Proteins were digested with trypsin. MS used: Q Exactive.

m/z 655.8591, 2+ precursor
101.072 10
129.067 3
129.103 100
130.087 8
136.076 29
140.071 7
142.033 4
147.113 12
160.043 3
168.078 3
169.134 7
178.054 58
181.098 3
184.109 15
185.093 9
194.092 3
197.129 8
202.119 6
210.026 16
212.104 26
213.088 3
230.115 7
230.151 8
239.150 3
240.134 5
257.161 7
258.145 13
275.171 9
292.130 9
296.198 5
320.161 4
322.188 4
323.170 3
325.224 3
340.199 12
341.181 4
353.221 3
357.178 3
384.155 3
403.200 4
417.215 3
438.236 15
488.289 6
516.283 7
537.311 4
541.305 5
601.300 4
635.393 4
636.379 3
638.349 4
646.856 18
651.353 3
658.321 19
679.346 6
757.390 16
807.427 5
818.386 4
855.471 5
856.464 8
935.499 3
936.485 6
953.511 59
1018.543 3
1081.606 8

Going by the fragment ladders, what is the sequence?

The neutral mass is 1309.704 Da for the 2+ precursor at m/z 655.8591.

The y series is read from the C-terminus and starts from water plus a proton (19.018):
y1 147.113: +128.095 = K
y2 275.171: +128.058 = Q
y3 438.236: +163.065 = Y
y4 601.300: +163.064 = Y
y5 658.321: +57.021 = G
y6 757.390: +99.069 = V
y7 856.464: +99.074 = V
y8 953.511: +97.047 = P
y9 1081.606: +128.095 = K
Step from the last y ion to MH+: 229.10 = a gap consistent with Q + T

Reading, N- to C-terminus: [229.10]KPVVGYYQK (unresolved stretches are given as masses).

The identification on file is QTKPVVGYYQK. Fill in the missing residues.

229.10 = QT (calculated 229.106)
Calculated mass 1309.703 Da; observed 1309.704 Da.

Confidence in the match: 99%
Explained peaks: 147.113 y1; 275.171 y2; 438.236 y3; 601.300 y4; 658.321 y5; 757.390 y6; 856.464 y7; 953.511 y8; 1081.606 y9; 541.305 y9++; 230.115 b2; 129.103 y1-H2O; 130.087 y1-NH3; 257.161 y2-H2O; 258.145 y2-NH3; 936.485 y8-NH3; 212.104 b2-H2O; 213.088 b2-NH3; 340.199 b3-H2O; 341.181 b3-NH3; 635.393 b6-H2O; 636.379 b6-NH3; 855.471 b8-H2O; 1018.543 b9-H2O; 101.072 a1; 202.119 a2; 646.856 prec-H2O++; 169.134 int. PV-CO; 197.129 int. PV; 230.151 int. TK; 292.130 int. YQ; 296.198 int. PVV; 320.161 int. VGY; 325.224 int. KPV; 353.221 int. PVVG; 384.155 int. GYY; 516.283 int. PVVGY; 679.346 int. PVVGYY; 136.076 Y immonium